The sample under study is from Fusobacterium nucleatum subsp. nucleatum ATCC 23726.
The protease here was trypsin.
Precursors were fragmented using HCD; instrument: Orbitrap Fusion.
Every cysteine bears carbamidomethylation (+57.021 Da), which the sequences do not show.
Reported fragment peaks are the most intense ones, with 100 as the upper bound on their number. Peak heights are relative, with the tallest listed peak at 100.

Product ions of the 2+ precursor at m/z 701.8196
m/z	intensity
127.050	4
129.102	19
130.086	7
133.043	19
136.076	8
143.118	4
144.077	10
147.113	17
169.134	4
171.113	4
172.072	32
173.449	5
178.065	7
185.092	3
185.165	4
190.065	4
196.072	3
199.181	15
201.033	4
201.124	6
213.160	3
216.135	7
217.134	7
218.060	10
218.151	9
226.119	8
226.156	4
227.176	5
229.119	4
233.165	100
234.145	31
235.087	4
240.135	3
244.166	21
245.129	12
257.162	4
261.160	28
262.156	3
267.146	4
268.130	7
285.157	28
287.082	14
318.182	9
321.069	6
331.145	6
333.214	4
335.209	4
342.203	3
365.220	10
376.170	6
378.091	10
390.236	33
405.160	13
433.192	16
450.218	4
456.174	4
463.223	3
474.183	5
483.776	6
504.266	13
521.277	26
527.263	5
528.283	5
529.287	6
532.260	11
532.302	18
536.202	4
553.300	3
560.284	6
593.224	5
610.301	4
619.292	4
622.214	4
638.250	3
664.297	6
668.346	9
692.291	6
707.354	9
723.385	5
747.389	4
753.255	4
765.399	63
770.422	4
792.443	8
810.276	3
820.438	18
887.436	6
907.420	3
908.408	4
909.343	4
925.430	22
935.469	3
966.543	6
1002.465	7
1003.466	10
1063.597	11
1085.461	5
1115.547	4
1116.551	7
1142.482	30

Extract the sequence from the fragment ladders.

Charge 2+ and m/z 701.8196 put the neutral mass of the precursor at 1401.625 Da.

y ions in order from the C-terminus, measured from water plus a proton (19.018):
y1 147.113: +128.095 = K
y2 234.145: +87.032 = S
y3 333.214: +99.069 = V
y4 390.236: +57.022 = G
y5 521.277: +131.041 = M
y6 668.346: +147.069 = F
y7 765.399: +97.053 = P
y8 925.430: +160.031 = C(+57.02)
y9 1085.461: +160.031 = C(+57.02)
y10 1142.482: +57.021 = G
From the end of the y ladder to the whole peptide (MH+): 260.15 = a gap that could be F + L/I

In the b series, reading runs from the N-terminus and begins at a proton (1.007):
b2 261.160: +260.153 = a gap that could be F + L/I
b3 318.182: +57.022 = G
b5 638.250: +320.068 = tentatively C(+57.02) + C(+57.02)

Partial sequence: <260.153>GCCPFMGVSK.

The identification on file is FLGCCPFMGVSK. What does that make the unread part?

The gap of 260.153 is FL, calculated 260.152.
The peptide's calculated mass is 1401.624 Da.

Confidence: very strong, 99%
Labelled peaks: 129.102 -> y1-18, 130.086 -> y1-17, 133.043 -> imm. C(cam), 143.118 -> internal LG-28, 147.113 -> y1, 171.113 -> internal LG, 190.065 -> internal GC-28, 216.135 -> y2-18, 217.134 -> internal PF-28, 218.060 -> internal GC, 233.165 -> a2, 234.145 -> y2, 245.129 -> internal PF, 261.160 -> b2, 318.182 -> b3, 321.069 -> internal CC, 331.145 -> internal LGC, 333.214 -> y3, 376.170 -> internal PFM, 378.091 -> internal GCC, 390.236 -> y4, 405.160 -> internal CPF, 433.192 -> internal PFMG, 463.223 -> y8^2+, 521.277 -> y5, 532.260 -> internal PFMGV, 536.202 -> internal CPFM, 619.292 -> internal PFMGVS, 638.250 -> b5, 668.346 -> y6, 747.389 -> y7-18, 765.399 -> y7, 907.420 -> y8-18, 908.408 -> y8-17, 925.430 -> y8, 1085.461 -> y9, 1142.482 -> y10